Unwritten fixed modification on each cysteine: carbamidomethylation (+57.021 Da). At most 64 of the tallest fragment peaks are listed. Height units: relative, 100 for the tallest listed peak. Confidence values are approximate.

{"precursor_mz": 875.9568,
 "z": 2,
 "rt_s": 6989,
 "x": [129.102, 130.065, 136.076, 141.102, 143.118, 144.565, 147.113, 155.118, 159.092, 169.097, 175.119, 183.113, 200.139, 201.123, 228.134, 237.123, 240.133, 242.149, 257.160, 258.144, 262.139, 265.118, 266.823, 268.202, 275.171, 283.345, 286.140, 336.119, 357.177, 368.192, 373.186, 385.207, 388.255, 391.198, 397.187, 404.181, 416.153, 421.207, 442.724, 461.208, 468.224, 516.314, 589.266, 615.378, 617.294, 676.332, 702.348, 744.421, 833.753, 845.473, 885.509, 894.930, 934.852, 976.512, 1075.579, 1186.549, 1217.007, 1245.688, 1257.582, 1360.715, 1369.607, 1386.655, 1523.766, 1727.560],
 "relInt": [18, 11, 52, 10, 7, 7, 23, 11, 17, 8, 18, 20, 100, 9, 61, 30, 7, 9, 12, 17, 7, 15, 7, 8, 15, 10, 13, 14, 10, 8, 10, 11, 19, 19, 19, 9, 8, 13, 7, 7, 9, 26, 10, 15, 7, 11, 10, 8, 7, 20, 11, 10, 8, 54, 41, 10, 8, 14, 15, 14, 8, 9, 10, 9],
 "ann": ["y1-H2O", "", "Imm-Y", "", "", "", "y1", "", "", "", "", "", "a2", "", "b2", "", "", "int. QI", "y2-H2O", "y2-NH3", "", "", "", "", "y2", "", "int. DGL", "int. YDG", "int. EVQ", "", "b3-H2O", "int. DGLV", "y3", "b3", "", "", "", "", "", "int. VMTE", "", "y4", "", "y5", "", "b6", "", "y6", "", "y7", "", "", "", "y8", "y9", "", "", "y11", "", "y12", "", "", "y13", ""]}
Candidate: NLYDGLVMTEVQIQK
Probability: 0.99
Monoisotopic mass: 1749.8971 Da; Intensity explained: 61%; Bond coverage: 12 of 14; Precursor neutral mass: 1749.899 Da; Order not fixed by the main ion series: N1-L2, G5-L6

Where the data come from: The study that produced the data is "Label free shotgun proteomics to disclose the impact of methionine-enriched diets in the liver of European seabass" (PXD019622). The sample was obtained from Dicentrarchus labrax. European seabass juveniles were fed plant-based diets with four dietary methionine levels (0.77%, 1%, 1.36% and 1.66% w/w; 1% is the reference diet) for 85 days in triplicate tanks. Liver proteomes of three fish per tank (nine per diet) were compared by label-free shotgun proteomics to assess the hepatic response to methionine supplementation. Conditions of this sample: material: liver; time: 85 days of feeding. Digestion protease: trypsin. Source instrument: Q Exactive.